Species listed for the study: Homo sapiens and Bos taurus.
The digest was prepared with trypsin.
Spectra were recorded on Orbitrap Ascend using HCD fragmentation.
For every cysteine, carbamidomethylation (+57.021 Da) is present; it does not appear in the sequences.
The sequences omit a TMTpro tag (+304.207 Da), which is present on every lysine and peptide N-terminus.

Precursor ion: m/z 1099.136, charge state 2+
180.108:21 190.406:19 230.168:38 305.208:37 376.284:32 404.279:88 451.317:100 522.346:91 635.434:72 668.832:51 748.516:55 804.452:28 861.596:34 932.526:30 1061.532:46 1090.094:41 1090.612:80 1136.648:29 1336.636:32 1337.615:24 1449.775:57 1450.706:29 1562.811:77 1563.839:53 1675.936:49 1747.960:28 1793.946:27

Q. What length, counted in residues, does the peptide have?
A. 14 amino acid residues.

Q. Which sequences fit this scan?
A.
- VTGQNQEQFLLLAK | high, 99%

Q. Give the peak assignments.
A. y1+ +K 451.317, y2+ +A 522.346, y3+ +L 635.434, y4+ +L 748.516, y5+ +L 861.596, b1+ +V 404.279, b5+ 804.452, b6+ +Q 932.526, b7+ +E 1061.532, b10+ +QFL 1449.775, b11+ +L 1562.811, b12+ +L 1675.936, a1+ 376.284, precursor-NH3++ 1090.612

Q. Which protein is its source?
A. COP9 signalosome complex subunit 7a (COPS7A, Q9UBW8, Homo sapiens), residues 7 to 20 (not unique: other genes encoding it, 1).